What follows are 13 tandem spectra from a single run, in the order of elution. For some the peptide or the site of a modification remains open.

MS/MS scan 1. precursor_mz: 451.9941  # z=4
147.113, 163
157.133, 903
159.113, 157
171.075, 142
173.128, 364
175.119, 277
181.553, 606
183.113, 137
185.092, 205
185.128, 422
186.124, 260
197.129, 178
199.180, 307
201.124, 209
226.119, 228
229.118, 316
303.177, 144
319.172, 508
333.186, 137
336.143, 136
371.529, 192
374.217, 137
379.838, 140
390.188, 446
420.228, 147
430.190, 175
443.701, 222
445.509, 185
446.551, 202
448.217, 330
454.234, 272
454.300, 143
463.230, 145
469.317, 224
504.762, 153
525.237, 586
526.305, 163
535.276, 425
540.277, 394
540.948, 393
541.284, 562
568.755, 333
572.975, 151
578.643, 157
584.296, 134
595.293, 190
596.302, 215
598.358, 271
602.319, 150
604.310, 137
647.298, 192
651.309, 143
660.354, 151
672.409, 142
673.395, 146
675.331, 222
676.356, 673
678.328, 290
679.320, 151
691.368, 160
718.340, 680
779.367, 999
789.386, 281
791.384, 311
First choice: AIK(+57.02)VEQATKPSFESGR
Estimated confidence: tentative, 50%
Other candidates: (+57.02)-AIKVEQATKPSFESGR [speculative, 15%]; AIKVE(+57.02)QATKPSFESGR [speculative, 10%]; something else [speculative, 25%]
These differ only in where the modification sits.
Annotation for the first candidate: 175.119 y1, 319.172 y3, 448.217 y4, 779.367 y7, 390.188 y7²⁺, 454.234 y8²⁺, 504.762 y9²⁺, 540.277 y10²⁺, 604.310 y11²⁺, 540.948 y14³⁺, 578.643 y15³⁺, 185.128 b2, 469.317 b4, 598.358 b5, 157.133 a2, 602.319 parent³⁺, 430.190 int EQAT, 541.284 y14³⁺ 13C

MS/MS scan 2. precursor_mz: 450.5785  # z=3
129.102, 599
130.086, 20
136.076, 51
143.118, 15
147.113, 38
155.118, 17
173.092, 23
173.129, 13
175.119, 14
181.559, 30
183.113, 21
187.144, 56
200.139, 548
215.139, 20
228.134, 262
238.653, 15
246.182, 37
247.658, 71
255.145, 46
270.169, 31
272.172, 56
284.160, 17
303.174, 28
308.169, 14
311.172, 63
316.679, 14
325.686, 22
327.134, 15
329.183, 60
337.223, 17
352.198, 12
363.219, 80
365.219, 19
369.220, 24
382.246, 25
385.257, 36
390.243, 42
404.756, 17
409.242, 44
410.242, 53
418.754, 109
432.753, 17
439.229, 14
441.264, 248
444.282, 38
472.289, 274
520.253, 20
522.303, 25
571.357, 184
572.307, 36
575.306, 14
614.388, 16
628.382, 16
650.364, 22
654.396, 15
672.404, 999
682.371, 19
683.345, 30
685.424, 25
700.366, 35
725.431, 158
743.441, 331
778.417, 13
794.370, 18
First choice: TLHGLQQYYVK
Estimated confidence: good, 90%
Formula: C63H96N16O17; Calculated mass: 1348.7139 Da; Bonds covered: 8 of 10
Annotation: 147.113 y1, 246.182 y2, 409.242 y3, 572.307 y4, 700.366 y5, 215.139 b2, 352.198 b3, 522.303 b5, 650.364 b6, 325.686 b6²⁺, 778.417 b7, 129.102 y1-H2O, 130.086 y1-NH3, 683.345 y5-NH3, 316.679 b6-H2O²⁺, 187.144 a2, 136.076 immonium Y

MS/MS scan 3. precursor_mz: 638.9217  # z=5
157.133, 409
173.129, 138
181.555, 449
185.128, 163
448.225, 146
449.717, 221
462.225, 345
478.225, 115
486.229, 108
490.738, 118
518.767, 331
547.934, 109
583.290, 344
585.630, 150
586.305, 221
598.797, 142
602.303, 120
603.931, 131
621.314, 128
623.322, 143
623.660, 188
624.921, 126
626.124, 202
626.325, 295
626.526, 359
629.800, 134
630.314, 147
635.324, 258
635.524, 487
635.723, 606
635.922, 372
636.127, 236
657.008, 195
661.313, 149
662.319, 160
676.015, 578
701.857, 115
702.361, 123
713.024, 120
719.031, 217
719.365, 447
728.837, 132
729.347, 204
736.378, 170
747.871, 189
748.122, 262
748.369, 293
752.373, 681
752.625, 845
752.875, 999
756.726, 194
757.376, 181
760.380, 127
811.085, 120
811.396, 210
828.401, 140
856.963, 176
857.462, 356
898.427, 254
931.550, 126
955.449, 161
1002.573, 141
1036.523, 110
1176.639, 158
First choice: ALSDHHVYLEGTLLK(+57.02)PNM(+15.99)VTPGHAC(+57.02)TQK
Estimated confidence: speculative, 30%
Other candidates: something else [fair, 70%]
Annotation: 898.427 y8, 449.717 y8²⁺, 728.837 y13²⁺, 486.229 y13³⁺, 547.934 y14³⁺, 585.630 y15³⁺, 623.322 y16³⁺, 657.008 y17³⁺, 676.015 y18³⁺, 719.031 y19³⁺, 756.726 y20³⁺, 811.085 y21³⁺, 185.128 b2, 661.313 b6, 760.380 b7, 462.225 b8²⁺, 1036.523 b9, 518.767 b9²⁺, 583.290 b10²⁺, 662.319 b12²⁺, 157.133 a2, 626.124 parent-CH4SO⁵⁺, 635.324 parent-H2O⁵⁺, 635.524 parent-NH3⁵⁺, 623.660 y16³⁺ 13C, 626.325 parent-CH4SO⁵⁺ 13C, 626.526 parent-CH4SO⁵⁺ 13C2, 635.723 parent-NH3⁵⁺ 13C, 635.922 parent-NH3⁵⁺ 13C2, 636.127 parent-NH3⁵⁺ 13C3, 719.365 y19³⁺ 13C

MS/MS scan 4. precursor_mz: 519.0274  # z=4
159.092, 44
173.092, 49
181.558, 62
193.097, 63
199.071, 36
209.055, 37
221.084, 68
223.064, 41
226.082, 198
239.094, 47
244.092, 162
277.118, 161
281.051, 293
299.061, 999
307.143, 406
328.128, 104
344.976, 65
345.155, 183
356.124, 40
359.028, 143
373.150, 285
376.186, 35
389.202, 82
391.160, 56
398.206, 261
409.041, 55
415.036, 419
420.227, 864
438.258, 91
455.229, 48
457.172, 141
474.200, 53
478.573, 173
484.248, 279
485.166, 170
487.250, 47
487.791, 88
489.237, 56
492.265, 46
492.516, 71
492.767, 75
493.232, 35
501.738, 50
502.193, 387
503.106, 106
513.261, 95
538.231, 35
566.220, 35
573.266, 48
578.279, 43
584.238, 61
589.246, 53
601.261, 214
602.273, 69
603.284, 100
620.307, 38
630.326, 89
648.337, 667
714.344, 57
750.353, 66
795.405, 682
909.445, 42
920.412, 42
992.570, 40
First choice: unidentified

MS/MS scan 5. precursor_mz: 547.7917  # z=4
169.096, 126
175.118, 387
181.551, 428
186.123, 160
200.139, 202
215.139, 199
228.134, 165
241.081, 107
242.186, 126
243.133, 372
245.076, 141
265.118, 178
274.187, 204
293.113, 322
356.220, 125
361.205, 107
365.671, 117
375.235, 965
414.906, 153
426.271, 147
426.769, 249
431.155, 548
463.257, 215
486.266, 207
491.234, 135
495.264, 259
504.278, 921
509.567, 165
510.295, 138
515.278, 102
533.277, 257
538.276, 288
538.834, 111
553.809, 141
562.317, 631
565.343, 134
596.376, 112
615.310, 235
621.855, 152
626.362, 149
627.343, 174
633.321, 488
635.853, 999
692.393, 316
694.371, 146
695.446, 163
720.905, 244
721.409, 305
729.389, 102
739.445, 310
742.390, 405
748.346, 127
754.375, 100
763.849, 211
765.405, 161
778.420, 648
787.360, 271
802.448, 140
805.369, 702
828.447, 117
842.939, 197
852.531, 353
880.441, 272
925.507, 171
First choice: NLKPIK(+57.02)PM(+15.99)QFLGDEETVR
Estimated confidence: speculative, 25%
Other candidates: NLK(+57.02)PIKPM(+15.99)QFLGDEETVR [speculative, 25%]; (+57.02)-NLKPIKPM(+15.99)QFLGDEETVR [speculative, 20%]; something else [speculative, 30%]
These differ only in where the modification sits.
Annotation for the first candidate: 175.118 y1, 274.187 y2, 375.235 y3, 504.278 y4, 633.321 y5, 748.346 y6, 805.369 y7, 228.134 b2, 562.317 b9²⁺, 635.853 b10²⁺, 692.393 b11²⁺, 720.905 b12²⁺, 778.420 b13²⁺, 842.939 b14²⁺, 486.266 y4-H2O, 615.310 y5-H2O, 365.671 y6-H2O²⁺, 787.360 y7-H2O, 553.809 b9-NH3²⁺, 627.343 b10-NH3²⁺, 200.139 a2, 242.186 int LK, 245.076 int DE, 721.409 b12²⁺ 13C

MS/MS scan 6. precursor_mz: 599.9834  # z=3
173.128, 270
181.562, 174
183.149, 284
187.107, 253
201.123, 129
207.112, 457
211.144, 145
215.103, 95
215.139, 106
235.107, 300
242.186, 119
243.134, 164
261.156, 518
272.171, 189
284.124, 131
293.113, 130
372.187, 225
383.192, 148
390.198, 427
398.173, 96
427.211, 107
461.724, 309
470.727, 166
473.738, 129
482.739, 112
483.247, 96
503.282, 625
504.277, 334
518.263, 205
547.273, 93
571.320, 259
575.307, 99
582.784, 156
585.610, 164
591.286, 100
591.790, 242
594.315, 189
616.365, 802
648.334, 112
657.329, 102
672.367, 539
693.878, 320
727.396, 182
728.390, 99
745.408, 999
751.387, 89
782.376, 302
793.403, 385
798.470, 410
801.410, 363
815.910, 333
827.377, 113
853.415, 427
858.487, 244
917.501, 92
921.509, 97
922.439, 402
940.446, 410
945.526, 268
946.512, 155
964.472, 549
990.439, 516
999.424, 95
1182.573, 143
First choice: VSHVSTGGGASLELLEGK(+57.02)
Estimated confidence: tentative, 50%
Other candidates: VSHVSTGGGASLELLE(+57.02)GK [speculative, 20%]; something else [speculative, 30%]
These differ only in where the modification sits.
Annotation for the first candidate: 261.156 y2, 390.198 y3, 503.282 y4, 616.365 y5, 745.408 y6, 858.487 y7, 945.526 y8, 594.315 y12²⁺, 187.107 b2, 782.376 b9, 853.415 b10, 427.211 b10²⁺, 940.446 b11, 470.727 b11²⁺, 1182.573 b13, 591.790 b13²⁺, 648.334 b14²⁺, 372.187 y3-H2O, 727.396 y6-H2O, 922.439 b11-H2O, 461.724 b11-H2O²⁺, 518.263 b12-H2O²⁺, 582.784 b13-H2O²⁺, 173.128 int SL-CO, 201.123 int SL, 215.139 int LE-CO, 243.134 int LE

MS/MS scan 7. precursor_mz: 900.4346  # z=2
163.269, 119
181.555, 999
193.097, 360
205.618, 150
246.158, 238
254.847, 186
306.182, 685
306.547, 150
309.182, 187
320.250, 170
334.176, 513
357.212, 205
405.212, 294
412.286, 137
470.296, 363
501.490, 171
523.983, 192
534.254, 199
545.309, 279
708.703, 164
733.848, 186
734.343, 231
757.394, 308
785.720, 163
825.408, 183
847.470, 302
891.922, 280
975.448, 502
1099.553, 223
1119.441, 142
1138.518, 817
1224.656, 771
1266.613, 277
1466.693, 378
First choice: (+57.02)-YLAEKYEWDVAEAR
Estimated confidence: tentative, 60%
Other candidates: something else [tentative, 40%]
Annotation: 246.158 y2, 545.309 y5, 975.448 y8, 1138.518 y9, 1266.613 y10, 1466.693 y12, 733.848 y12²⁺, 334.176 b2, 405.212 b3, 534.254 b4, 825.408 b6, 193.097 a1, 306.182 a2, 891.922 parent-NH3²⁺, 734.343 y12²⁺ 13C

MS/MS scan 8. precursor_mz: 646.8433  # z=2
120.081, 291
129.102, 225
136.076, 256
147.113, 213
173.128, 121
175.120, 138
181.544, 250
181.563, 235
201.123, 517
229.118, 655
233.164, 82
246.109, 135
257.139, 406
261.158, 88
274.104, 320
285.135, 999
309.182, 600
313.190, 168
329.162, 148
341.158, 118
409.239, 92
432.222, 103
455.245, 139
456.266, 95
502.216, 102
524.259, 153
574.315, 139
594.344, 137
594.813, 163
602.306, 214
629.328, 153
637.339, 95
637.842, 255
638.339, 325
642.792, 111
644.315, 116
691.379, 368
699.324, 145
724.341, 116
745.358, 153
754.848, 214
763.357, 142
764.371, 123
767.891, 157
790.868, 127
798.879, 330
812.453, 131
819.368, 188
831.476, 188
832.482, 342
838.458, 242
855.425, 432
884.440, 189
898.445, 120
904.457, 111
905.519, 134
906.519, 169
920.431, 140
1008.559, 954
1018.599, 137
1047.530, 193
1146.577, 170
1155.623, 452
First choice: HFGLFPANYVK
Estimated confidence: firm, 99%
Formula: C64H89N15O14; Calculated mass: 1291.6713 Da; Bonds covered: 7 of 10; From protein: Hematopoietic lineage cell-specific protein (Hcls1, P49710); Position in protein: 474-484
Annotation: 147.113 y1, 409.239 y3, 691.379 y6, 838.458 y7, 1008.559 y9, 1155.623 y10, 285.135 b2, 455.245 b4, 602.306 b5, 884.440 b8, 524.259 b9²⁺, 1146.577 b10, 129.102 y1-H2O, 257.139 a2, 574.315 a5, 637.842 parent-H2O²⁺, 638.339 parent-NH3²⁺, 120.081 immonium F, 136.076 immonium Y

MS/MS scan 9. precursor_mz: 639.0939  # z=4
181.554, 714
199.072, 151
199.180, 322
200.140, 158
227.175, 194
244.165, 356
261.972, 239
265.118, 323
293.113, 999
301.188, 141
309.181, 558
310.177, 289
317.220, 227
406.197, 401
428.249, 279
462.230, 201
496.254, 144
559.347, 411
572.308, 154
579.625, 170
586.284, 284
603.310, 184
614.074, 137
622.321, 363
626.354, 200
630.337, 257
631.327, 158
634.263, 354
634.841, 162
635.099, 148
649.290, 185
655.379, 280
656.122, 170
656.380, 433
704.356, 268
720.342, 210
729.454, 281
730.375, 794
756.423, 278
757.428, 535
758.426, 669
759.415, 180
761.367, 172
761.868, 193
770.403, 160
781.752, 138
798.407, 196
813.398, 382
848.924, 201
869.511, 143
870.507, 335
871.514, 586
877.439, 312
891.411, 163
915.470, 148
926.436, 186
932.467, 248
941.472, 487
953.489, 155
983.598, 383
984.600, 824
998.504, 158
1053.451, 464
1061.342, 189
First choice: IVSRPEELREDDVGTGAGLLEIK(+57.02)
Estimated confidence: speculative, 25%
Other candidates: IVSRPEELREDDVGTGAGLLE(+57.02)IK [speculative, 15%]; something else [tentative, 60%]
These differ only in where the modification sits.
Annotation for the first candidate: 317.220 y2, 559.347 y4, 729.454 y6, 798.407 b14²⁺, 848.924 b15²⁺, 877.439 b16²⁺, 941.472 b18²⁺, 428.249 y3-H2O, 932.467 b18-H2O²⁺, 634.841 parent-NH3⁴⁺

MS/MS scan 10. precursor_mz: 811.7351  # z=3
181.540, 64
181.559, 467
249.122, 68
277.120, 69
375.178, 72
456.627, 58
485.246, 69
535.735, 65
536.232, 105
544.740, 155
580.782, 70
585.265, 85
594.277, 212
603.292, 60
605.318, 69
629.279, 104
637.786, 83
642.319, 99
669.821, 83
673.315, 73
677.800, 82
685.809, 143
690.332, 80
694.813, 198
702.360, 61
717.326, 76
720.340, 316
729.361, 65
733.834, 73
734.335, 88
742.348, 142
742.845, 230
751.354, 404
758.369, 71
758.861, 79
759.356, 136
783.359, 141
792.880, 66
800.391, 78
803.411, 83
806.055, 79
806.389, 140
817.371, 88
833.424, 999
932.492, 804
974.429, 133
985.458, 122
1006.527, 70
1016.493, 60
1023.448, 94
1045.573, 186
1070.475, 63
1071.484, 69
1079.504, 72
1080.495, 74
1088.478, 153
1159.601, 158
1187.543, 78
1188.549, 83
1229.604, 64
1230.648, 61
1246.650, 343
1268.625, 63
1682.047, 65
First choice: W(+31.99)RVENQENVSNLVIDDTELK
Estimated confidence: good, 85%
Other candidates: something else [speculative, 15%]
Formula: C103H165N29O39; Calculated mass: 2432.1819 Da; Bonds covered: 12 of 19; From protein: Adenylyl cyclase-associated protein 1 (Cap1, P40124); Position in protein: 328-347
Annotation: 605.318 y5, 720.340 y6, 833.424 y7, 932.492 y8, 1045.573 y9, 1246.650 y11, 375.178 b2, 603.292 b4, 717.326 b5, 974.429 b7, 1088.478 b8, 544.740 b8²⁺, 1187.543 b9, 594.277 b9²⁺, 637.786 b10²⁺, 694.813 b11²⁺, 751.354 b12²⁺, 1070.475 b8-H2O, 535.735 b8-H2O²⁺, 536.232 b8-NH3²⁺, 585.265 b9-H2O²⁺, 629.279 b10-NH3²⁺, 685.809 b11-H2O²⁺, 742.348 b12-H2O²⁺, 742.845 b12-NH3²⁺, 806.055 parent-NH3³⁺, 806.389 parent-NH3³⁺ 13C, 1071.484 b8-H2O 13C, 1188.549 b9 13C

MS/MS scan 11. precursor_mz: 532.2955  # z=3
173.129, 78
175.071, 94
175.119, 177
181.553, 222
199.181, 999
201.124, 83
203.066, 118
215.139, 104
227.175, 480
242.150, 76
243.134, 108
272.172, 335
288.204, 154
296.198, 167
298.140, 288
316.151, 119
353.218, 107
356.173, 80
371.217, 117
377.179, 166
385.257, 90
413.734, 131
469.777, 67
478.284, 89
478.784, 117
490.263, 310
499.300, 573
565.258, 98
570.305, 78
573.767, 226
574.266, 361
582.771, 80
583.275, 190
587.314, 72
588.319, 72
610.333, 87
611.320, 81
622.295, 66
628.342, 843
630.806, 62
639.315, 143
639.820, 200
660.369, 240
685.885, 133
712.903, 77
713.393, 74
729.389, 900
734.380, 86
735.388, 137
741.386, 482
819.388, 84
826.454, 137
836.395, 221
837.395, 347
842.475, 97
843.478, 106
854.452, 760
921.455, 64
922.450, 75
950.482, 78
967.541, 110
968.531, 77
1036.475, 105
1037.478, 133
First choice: FAHITGGGLLENIPR
Estimated confidence: firm, 99%
Formula: C72H115N21O20; Calculated mass: 1593.8627 Da; Bonds covered: 8 of 14; From protein: Trifunctional purine biosynthetic protein adenosine-3 (Gart, Q64737); Position in protein: 678-692
Annotation: 175.119 y1, 272.172 y2, 385.257 y3, 499.300 y4, 628.342 y5, 371.217 y6²⁺, 356.173 b3, 570.305 b5, 854.452 b9, 967.541 b10, 610.333 y5-H2O, 611.320 y5-NH3, 826.454 a9

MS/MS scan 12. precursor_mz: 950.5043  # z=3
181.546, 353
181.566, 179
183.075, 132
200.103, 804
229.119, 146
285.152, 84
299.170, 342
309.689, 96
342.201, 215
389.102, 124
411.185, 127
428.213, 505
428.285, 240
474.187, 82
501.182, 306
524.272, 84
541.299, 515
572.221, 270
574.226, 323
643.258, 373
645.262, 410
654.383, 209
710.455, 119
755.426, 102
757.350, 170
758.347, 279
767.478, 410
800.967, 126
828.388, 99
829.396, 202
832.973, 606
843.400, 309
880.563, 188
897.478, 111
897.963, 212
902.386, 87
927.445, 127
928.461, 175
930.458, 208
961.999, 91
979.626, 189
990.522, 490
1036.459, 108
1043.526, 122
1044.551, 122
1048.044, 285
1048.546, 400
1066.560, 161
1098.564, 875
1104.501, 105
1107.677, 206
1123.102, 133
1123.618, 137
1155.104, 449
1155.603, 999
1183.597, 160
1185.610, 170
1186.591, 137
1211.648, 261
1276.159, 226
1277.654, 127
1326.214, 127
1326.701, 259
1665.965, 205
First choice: AQVEIITDGEEPAEM(+15.99)IQVLGPK(+57.02)PALK
Estimated confidence: fair, 70%
Other candidates: something else [speculative, 30%]
Annotation: 428.285 y4, 710.455 y6, 767.478 y7, 880.563 y8, 979.626 y9, 1107.677 y10, 832.973 y15²⁺, 961.999 y17²⁺, 990.522 y18²⁺, 1048.044 y19²⁺, 1098.564 y20²⁺, 1155.104 y21²⁺, 1211.648 y22²⁺, 1276.159 y23²⁺, 200.103 b2, 299.170 b3, 428.213 b4, 541.299 b5, 654.383 b6, 755.426 b7, 1066.560 y20-CH4SO²⁺, 1123.102 y21-CH4SO²⁺, 183.075 b2-NH3, 411.185 b4-NH3, 524.272 b5-NH3, 229.119 int VE, 342.201 int VEI, 1048.546 y19²⁺ 13C, 1155.603 y21²⁺ 13C

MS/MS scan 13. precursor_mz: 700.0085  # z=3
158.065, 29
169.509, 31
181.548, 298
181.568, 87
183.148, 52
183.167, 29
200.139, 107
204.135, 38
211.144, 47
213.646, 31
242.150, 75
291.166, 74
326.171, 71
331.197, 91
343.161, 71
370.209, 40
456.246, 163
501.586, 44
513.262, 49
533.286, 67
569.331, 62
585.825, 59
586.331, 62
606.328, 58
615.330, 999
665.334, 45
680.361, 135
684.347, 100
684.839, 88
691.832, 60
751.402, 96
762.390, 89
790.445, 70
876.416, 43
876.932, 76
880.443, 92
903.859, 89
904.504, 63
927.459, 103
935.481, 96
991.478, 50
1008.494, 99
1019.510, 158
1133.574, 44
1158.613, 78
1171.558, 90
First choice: no reliable match

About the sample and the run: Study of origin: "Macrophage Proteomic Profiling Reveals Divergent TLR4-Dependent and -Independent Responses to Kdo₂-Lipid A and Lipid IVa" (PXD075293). This one is from Mus musculus. The sample: strain: immortalized bone-marrow-derived macrophages (iBMDM); material: cells; genotype: wild type; treatment: Pam3CSK4 priming then transfected Kdo2-lipid A (double stimulation); time: 6 h priming then 24 h transfection. Digest: trypsin. Precursors were fragmented using HCD; instrument: LTQ Orbitrap Elite.